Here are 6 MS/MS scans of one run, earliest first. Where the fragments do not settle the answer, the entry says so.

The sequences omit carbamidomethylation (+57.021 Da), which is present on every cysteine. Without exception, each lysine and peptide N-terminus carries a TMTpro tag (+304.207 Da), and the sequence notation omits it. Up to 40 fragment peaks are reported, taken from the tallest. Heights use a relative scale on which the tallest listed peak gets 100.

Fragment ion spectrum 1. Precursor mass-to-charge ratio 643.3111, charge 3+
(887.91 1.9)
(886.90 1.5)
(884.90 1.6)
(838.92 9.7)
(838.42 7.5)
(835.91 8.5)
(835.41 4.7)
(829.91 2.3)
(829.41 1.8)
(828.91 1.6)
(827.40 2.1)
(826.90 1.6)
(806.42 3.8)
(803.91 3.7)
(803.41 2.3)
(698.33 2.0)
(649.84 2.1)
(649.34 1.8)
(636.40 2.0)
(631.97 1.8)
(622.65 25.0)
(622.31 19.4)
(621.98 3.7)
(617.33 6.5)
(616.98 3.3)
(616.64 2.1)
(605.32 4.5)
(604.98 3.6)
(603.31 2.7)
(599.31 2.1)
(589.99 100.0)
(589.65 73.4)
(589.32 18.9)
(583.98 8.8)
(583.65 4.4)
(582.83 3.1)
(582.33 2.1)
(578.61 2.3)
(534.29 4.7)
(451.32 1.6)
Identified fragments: 451.32 y1; 534.29 b2; 603.31 b3-H2O; 605.32 y8-H3PO4^2+; 621.98 prec-CH4SO^3+; 636.40 y3
Candidate sequences:
* NDSSS(ph)NM(ox)RGQK (tentative)
* NDSS(ph)SNM(ox)RGQK (speculative)
* NDS(ph)SSNM(ox)RGQK (speculative)

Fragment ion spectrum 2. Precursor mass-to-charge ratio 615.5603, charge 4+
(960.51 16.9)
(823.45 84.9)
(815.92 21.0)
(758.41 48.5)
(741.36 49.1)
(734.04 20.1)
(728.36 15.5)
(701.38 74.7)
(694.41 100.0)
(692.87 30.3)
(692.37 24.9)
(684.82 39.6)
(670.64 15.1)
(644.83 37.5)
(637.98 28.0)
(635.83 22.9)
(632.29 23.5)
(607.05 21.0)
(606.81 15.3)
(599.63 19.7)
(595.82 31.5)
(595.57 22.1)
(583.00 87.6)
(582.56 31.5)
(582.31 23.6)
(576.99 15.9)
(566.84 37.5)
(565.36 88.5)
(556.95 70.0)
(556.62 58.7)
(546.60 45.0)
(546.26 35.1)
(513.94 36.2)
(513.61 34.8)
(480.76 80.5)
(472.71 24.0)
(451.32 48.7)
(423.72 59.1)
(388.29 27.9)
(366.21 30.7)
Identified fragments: 366.21 b4-H3PO4^2+; 423.72 b5-H3PO4^2+; 451.32 y1; 472.71 b5^2+; 480.76 y5^2+; 546.26 b11^3+; 546.60 b11^3+ iso1; 565.36 y2; 632.29 b13^3+; 684.82 b9-H2O^2+; 692.87 y9-NH3^2+; 694.41 y3; 741.36 b10-H2O^2+; 758.41 y10^2+; 815.92 y11^2+; 823.45 y4; 960.51 y5
Candidate sequences:
* RSNS(ph)DNLNTLHEENK (tentative)
* RS(ph)NSDNLNTLHEENK (speculative)

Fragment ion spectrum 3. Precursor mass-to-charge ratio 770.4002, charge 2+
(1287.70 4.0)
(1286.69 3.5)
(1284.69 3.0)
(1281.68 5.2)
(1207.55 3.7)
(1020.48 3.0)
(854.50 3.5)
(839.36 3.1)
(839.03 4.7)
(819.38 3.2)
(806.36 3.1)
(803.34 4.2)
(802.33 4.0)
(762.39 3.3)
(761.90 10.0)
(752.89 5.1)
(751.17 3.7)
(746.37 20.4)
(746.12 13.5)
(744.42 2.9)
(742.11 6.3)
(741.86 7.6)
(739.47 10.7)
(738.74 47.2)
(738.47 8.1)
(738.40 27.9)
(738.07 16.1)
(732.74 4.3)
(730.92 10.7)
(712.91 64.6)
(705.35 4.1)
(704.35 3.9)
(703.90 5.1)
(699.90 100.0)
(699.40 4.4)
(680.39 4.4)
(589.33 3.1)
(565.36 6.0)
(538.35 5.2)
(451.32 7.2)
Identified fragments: 451.32 y1; 538.35 y2; 589.33 b3-H3PO4; 704.35 b4-H3PO4; 738.47 y4; 761.90 prec-NH3^2+; 802.33 b4; 1020.48 y6
Candidate sequences:
* NTS(ph)DSLSK (tentative)
* NT(ph)SDSLSK (speculative)

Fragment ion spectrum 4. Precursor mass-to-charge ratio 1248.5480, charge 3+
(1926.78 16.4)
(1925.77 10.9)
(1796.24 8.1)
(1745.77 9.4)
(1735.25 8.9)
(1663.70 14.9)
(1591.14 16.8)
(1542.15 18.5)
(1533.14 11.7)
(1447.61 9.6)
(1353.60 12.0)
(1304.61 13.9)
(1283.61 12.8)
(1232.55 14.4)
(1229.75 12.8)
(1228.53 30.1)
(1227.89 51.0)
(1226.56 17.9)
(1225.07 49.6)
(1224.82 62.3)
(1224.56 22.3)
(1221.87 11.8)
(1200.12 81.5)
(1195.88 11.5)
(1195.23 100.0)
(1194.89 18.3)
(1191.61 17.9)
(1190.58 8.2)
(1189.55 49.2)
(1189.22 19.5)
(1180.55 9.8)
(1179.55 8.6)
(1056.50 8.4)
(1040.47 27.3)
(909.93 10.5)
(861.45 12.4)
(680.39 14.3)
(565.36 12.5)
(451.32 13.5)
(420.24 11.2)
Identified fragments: 420.24 b1; 451.32 y1; 565.36 y2; 680.39 y3; 909.93 y9^2+; 1040.47 b6; 1179.55 b14^2+; 1353.60 b17^2+; 1925.77 b13; 1926.78 b13 iso1
Candidate sequences:
* DNNNYDYNENSYDKNSM(ox)Y(ph)DDNK (fair)
* DNNNYDYNENSYDKNS(ph)M(ox)YDDNK (speculative)

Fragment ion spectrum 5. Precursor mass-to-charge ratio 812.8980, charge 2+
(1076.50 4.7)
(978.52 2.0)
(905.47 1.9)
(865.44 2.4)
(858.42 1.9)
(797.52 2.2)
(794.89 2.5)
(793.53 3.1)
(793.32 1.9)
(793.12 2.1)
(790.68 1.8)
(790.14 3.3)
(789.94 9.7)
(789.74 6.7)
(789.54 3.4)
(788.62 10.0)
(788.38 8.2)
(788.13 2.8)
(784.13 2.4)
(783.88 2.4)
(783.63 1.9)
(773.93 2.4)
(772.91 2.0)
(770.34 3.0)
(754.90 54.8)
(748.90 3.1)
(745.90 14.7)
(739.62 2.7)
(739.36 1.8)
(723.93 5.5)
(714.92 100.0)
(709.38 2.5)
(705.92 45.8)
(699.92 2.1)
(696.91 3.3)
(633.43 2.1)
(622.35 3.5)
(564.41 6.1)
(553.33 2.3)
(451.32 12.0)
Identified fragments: 451.32 y1; 553.33 b2; 564.41 y2; 622.35 b3-H3PO4; 633.43 y3-H3PO4; 709.38 b4-H3PO4; 905.47 y5; 1076.50 b7-H3PO4
Candidate sequences:
* TFS(ph)SSS(ph)LK (fair)
* TFS(ph)SS(ph)SLK (speculative)

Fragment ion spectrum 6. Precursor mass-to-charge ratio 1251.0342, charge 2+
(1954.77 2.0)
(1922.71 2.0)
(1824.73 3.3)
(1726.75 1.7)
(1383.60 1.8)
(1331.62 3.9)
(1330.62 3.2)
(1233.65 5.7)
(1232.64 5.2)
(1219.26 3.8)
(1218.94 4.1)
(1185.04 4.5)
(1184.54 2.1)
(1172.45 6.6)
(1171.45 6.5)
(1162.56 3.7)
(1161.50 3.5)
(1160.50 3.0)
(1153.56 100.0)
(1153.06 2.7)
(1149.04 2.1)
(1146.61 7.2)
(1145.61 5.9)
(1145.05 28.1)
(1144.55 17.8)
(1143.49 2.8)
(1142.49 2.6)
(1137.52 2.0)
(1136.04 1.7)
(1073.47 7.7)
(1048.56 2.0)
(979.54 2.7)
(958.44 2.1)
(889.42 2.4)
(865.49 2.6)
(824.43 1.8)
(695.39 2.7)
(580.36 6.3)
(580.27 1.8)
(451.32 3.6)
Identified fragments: 451.32 y1; 580.36 y2; 695.39 y3; 865.49 y5; 889.42 b4; 958.44 b5-H3PO4; 979.54 y6; 1048.56 y7-H3PO4; 1073.47 b6-H3PO4; 1145.61 y8-H3PO4; 1146.61 y8-H3PO4 iso1; 1160.50 b7-H3PO4; 1161.50 b7-H3PO4 iso1; 1171.45 b6; 1172.45 b6 iso1; 1232.64 y9-H3PO4; 1233.65 y9-H3PO4 iso1; 1330.62 y9; 1331.62 y9 iso1
Candidate sequences:
* NYCFS(ph)DSPS(ph)NGIDEK (firm)
Modifications: phosphorylation on S5 and phosphorylation on S9; Backbone bonds with an ion: 7 of 14; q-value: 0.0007

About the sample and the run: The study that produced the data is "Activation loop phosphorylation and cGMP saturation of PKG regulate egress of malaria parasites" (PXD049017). Taxonomy: Plasmodium falciparum 3D7. Experimental condition: strain: 3D7; material: schizonts; treatment: compound 2 for 2 h then washout for 15 min; extract: phosphopeptides (SMOAC TiO2 and Fe-NTA), high pH reversed-phase fraction; tmt mix: PKG-GFP control, pkg T695A and pkg T695E lines (rapamycin treated), 3 biological x 2 technical replicates; fraction: 4. The protein sample was treated with trypsin for digestion. The measurements used Orbitrap Eclipse as the mass spectrometer and CID for fragmentation.